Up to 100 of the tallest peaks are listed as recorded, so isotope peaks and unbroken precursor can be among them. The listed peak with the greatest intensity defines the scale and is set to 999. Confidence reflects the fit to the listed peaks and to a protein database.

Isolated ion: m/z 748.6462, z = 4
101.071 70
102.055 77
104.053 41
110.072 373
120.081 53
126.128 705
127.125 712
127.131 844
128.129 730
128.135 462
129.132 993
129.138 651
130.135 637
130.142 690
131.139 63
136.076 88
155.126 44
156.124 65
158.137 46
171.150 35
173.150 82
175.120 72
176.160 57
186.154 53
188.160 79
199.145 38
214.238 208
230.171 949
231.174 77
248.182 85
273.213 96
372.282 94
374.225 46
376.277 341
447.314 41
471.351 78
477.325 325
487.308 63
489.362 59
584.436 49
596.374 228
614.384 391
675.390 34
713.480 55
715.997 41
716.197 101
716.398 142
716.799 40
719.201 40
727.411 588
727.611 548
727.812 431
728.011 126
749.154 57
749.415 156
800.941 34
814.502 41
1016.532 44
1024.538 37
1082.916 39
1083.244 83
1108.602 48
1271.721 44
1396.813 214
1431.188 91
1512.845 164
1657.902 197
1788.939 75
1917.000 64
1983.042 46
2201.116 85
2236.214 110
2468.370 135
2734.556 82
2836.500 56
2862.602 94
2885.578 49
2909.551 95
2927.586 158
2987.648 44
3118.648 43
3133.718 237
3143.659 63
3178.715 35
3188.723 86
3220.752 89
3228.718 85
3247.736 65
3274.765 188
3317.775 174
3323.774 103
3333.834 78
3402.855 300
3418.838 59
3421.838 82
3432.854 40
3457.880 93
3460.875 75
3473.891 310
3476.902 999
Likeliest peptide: K[+229.1629]LLEGEESRLESGMQNM[+15.9949]SIHTK[+229.1629]
Probability: 85%
Other possibilities: [+229.1629]-KLLEGEESRLESGMQNM[+15.9949]SIHTK[+229.1629] (10%)
Too few site-determining ions to place the modification firmly.
Elemental formula: C120[13C]8H217N33[15N]2O42S2
Share of listed intensity explained: 54%
Cleavages seen: 12 of 21
Species: Homo sapiens
Order not shown by the fragments: K1-L2, G5-R9, L10-S12, N16-M17, S18-I19
Peak identities, assuming the first:
| m/z | ion |
|---|---|
| 376.277 | y1 |
| 477.325 | y2 |
| 614.384 | y3 |
| 814.502 | y5 |
| 471.351 | b2 |
| 584.436 | b3 |
| 713.480 | b4 |
| 1271.721 | b9 |
| 800.941 | b12++ |
| 1657.902 | b13 |
| 1788.939 | b14 |
| 1917.000 | b15 |
| 596.374 | y3-H2O |
| 2201.116 | b18-CH4SO |
| 101.071 | immonium Q |
| 102.055 | immonium E |
| 104.053 | immonium M |
| 110.072 | immonium H |
| 230.171 | intact tag |
| 126.128 | reporter |
| 127.125 | reporter |
| 127.131 | reporter |
| 128.129 | reporter |
| 128.135 | reporter |
| 129.132 | reporter |
| 129.138 | reporter |
| 130.135 | reporter |
| 130.142 | reporter |
| 131.139 | reporter |
| 231.174 | intact tag iso1 |

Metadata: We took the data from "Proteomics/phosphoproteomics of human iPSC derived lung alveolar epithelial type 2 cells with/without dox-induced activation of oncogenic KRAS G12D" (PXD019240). Taxonomy: Homo sapiens. Experimental condition: strain: iPSC line with NKX2-1 GFP and SFTPC tdTomato reporters; material: iPSC-derived alveolar epithelial type 2 cells; genotype: doxycycline-inducible KRAS G12D in AAVS1; extract: whole proteome; tmt mix: doxycycline vs vehicle. Protease for the digest: trypsin. Data acquired on Q Exactive HF-X. The software merged each recognised isotope cluster into one peak at charge 1.